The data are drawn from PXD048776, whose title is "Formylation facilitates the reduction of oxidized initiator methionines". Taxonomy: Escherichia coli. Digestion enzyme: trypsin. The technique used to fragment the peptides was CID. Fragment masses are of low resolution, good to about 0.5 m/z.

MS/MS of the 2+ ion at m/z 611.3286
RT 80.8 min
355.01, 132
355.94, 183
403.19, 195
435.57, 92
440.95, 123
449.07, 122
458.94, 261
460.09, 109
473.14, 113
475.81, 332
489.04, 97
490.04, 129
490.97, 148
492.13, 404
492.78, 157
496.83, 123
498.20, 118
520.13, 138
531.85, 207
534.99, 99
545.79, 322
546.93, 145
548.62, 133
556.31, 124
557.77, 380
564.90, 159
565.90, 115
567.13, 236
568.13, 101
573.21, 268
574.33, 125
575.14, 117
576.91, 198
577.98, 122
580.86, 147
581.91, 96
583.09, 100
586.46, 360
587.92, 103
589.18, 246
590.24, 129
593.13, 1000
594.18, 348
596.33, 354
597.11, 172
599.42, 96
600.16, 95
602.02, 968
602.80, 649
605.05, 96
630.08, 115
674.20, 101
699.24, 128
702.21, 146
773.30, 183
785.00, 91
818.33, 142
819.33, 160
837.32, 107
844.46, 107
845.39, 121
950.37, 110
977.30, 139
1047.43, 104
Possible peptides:
  M(diox)TLAALEATLR - weak, 50%
Ion assignments: parent-H2O^2 = 602.02, y5 = 589.18, y7 = 773.30, b5 = 520.13, b4 = 449.07, y8 = 844.46, b10 = 1047.43